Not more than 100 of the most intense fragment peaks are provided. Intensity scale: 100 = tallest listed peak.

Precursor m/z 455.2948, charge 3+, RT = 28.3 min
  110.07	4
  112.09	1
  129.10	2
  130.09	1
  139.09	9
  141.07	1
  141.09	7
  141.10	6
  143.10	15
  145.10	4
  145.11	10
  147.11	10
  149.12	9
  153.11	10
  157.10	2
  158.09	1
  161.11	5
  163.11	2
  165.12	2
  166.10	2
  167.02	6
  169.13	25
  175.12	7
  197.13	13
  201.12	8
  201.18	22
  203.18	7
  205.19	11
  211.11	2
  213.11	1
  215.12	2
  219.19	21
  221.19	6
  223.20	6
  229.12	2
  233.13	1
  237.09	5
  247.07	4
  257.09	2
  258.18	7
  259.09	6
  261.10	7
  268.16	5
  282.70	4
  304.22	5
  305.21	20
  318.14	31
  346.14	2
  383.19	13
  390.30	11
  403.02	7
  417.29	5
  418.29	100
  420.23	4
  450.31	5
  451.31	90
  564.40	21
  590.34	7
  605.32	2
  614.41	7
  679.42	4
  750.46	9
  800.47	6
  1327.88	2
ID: [iTRAQ8plex]-LPVADIK[iTRAQ8plex] 0.50 / [iTRAQ8plex]-IPVADIK[iTRAQ8plex] 0.50
Annotated peaks (best match): 268.16: internal PVA, 282.70: y2++, 305.21: tag ion, 383.19: internal PVAD, 390.30: a1, 418.29: b1, 451.31: y1, 564.40: y2, 614.41: b3, 679.42: y3, 750.46: y4, 800.47: b5

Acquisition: Digestion was done with trypsin. For these measurements the instrument was Q Exactive.